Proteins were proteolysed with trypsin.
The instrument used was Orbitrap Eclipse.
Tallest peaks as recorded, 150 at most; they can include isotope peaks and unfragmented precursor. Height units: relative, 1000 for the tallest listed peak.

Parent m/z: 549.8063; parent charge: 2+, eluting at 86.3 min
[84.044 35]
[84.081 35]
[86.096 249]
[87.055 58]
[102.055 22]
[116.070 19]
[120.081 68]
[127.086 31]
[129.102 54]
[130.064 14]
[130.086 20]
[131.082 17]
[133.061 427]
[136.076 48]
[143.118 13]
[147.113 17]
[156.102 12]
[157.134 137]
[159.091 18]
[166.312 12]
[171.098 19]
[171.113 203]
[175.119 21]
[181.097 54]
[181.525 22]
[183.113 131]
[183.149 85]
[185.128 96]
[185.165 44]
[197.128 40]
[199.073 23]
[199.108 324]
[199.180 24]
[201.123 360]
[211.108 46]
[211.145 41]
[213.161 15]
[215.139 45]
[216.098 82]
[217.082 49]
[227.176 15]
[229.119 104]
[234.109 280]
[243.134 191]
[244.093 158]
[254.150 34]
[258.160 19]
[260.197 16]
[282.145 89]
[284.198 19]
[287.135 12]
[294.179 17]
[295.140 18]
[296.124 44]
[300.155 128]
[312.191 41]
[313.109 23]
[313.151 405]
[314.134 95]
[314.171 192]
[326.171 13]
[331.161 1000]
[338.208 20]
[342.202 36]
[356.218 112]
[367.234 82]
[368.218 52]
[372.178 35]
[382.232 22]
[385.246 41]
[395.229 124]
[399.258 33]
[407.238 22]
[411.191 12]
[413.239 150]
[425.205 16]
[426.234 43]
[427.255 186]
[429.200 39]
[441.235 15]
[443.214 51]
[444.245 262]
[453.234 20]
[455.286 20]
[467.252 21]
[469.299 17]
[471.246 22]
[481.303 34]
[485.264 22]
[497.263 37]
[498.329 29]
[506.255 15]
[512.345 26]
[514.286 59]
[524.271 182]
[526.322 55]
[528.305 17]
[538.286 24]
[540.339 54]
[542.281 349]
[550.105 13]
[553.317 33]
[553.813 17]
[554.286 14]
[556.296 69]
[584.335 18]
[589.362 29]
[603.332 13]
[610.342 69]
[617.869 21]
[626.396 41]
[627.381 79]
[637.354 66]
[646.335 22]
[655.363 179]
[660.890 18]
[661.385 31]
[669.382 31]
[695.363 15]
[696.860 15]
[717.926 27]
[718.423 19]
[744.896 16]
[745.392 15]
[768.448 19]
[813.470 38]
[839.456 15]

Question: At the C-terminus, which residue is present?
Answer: Asparagine, N.

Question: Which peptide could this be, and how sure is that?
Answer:
1) EVALEILPTN (confidence 0.99)

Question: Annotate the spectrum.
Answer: y(1) at 133.06 | y(2) at 234.11 | y(3) at 331.16 | y(4) at 444.25 | b(2) at 229.12 | b(3) at 300.16 | b(4) at 413.24 | b(5) at 542.28 | b(6) at 655.36 | b(7) at 768.45 | y(2)-18 at 216.10 | y(2)-17 at 217.08 | y(3)-18 at 313.15 | y(3)-17 at 314.13 | y(4)-18 at 426.23 | b(2)-18 at 211.11 | b(3)-18 at 282.15 | b(4)-18 at 395.23 | b(5)-18 at 524.27 | b(6)-18 at 637.35 | a(1) at 102.06 | a(2) at 201.12 | a(4) at 385.25 | a(5) at 514.29 | internal VA-28 at 143.12 | internal AL-28 at 157.13 | internal VA at 171.11 | internal PT-18 at 181.10 | internal LP-28 at 183.15 | internal AL at 185.13 | internal PT at 199.11 | internal IL-28 at 199.18 | internal LP at 211.15 | internal LE-28 at 215.14 | internal IL at 227.18 | internal LE at 243.13 | internal VAL at 284.20 | internal LPT-18 at 294.18 | internal LPT at 312.19 | internal ALE at 314.17 | internal LEI-18 at 338.21 | internal LEI at 356.22 | internal ALEI at 427.26 | internal LEIL at 469.30 | imm. E-18 at 84.04 | imm. L/I at 86.10 | imm. N at 87.06

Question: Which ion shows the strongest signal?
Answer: What appears at m/z 331.161 is y(3), namely the last 3 residues (PTN), charge 1+.